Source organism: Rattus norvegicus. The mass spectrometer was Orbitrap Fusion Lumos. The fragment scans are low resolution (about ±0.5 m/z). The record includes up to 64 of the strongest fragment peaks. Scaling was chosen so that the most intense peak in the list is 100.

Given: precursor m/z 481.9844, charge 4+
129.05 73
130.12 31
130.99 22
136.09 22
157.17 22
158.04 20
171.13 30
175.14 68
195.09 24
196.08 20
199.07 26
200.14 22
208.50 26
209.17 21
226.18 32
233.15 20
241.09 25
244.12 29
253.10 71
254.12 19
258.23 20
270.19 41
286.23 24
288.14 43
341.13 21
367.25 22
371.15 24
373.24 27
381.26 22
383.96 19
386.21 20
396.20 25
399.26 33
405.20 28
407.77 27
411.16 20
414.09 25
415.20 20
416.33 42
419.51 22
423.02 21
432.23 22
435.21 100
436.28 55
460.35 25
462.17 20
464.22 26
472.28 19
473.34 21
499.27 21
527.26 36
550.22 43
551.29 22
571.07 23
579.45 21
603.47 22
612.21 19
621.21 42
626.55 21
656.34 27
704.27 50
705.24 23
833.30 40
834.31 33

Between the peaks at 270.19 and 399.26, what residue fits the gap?
The step is 129.07; glutamate (E) has residue mass 129.04 and matches it.

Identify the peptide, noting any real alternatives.
LREQEEDKEM(ox)ADFLR [very high]

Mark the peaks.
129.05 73 n/a
130.12 31 n/a
130.99 22 n/a
136.09 22 n/a
157.17 22 n/a
158.04 20 n/a
171.13 30 n/a
175.14 68 y1
195.09 24 n/a
196.08 20 n/a
199.07 26 n/a
200.14 22 n/a
208.50 26 n/a
209.17 21 n/a
226.18 32 n/a
233.15 20 n/a
241.09 25 n/a
244.12 29 n/a
253.10 71 b2-17
254.12 19 n/a
258.23 20 n/a
270.19 41 b2
286.23 24 n/a
288.14 43 y2
341.13 21 n/a
367.25 22 n/a
371.15 24 a3
373.24 27 n/a
381.26 22 n/a
383.96 19 n/a
386.21 20 n/a
396.20 25 n/a
399.26 33 b3
405.20 28 n/a
407.77 27 n/a
411.16 20 n/a
414.09 25 n/a
415.20 20 n/a
416.33 42 n/a
419.51 22 n/a
423.02 21 n/a
432.23 22 n/a
435.21 100 y3
436.28 55 n/a
460.35 25 n/a
462.17 20 n/a
464.22 26 n/a
472.28 19 n/a
473.34 21 n/a
499.27 21 a4
527.26 36 b4
550.22 43 y4
551.29 22 n/a
571.07 23 n/a
579.45 21 b9^2
603.47 22 n/a
612.21 19 n/a
621.21 42 y5
626.55 21 n/a
656.34 27 b5
704.27 50 n/a
705.24 23 n/a
833.30 40 n/a
834.31 33 n/a